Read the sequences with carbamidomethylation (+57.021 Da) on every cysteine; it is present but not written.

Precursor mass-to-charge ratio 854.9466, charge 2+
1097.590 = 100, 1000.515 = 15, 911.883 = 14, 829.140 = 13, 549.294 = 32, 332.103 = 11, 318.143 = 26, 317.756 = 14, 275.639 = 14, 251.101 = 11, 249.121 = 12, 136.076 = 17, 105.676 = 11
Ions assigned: 1000.52 -> y9 | 1097.59 -> y10 +P | 549.29 -> y10(2+) | 249.12 -> b2 +TF | 318.14 -> b3-H2O | 251.10 -> SY internal | 136.08 -> Imm-Y
Candidate sequences:
- TFSYLPPLTDDQIAK 0.60
- something else 0.40
Observed mass: 1707.879 Da

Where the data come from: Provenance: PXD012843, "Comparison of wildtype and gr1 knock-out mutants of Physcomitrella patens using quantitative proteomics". This sample is of Physcomitrium patens origin. Recorded for this sample: material: protonema; treatment: high light; time: 1 h; mixed genotypes: wild type background (plastid roGFP2 sensor line) and gr1 knockout. The proteins were cleaved with trypsin. Mass spectrometer: Q Exactive. Fragmentation method: HCD.